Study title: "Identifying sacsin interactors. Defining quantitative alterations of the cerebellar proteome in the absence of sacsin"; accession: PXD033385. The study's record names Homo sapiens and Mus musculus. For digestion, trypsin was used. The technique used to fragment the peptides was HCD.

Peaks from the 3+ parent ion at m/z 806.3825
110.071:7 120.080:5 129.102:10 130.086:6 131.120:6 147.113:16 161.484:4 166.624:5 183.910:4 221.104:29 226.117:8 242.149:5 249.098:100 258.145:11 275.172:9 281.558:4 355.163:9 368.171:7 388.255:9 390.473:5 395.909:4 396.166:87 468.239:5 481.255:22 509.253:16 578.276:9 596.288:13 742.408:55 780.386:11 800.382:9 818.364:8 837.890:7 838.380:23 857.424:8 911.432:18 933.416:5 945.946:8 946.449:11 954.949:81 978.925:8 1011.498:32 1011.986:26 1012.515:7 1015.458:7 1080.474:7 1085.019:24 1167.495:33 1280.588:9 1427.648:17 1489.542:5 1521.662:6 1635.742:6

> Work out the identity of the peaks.
147.113 y1 +K; 275.172 y2 +Q; 388.255 y3 +L; 742.408 y6 +PQE; 857.424 y7 +D; 780.386 y14++; 837.890 y15++ +D; 911.432 y16++ +F; 954.949 y17++ +S; 1011.498 y18++ +I; 1085.019 y19++ +F; 249.098 b2 +(-17.03)-QH; 396.166 b3 +F; 509.253 b4 +I; 596.288 b5 +S; 838.380 b15++; 1015.458 b18++ +PQE; 129.102 y1-H2O; 130.086 y1-NH3; 258.145 y2-NH3; 945.946 y17-H2O++; 946.449 y17-NH3++; 578.276 b5-H2O; 221.104 a2; 368.171 a3; 481.255 a4; 800.382 p-H2O+++; 226.117 int(PQ); 242.149 int(LQ); 355.163 int(PQE); 110.071 immonium H; 120.080 immonium F

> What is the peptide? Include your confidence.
{"(-17.03)-QHFISFDSDRSGTVDPQELQK": "99%"}

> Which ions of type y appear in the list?
y1, y2, y3, y6, y7, y14, y15, y16, y17, y18 and y19.

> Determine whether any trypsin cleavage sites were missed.
Missed sites: 1, after R10.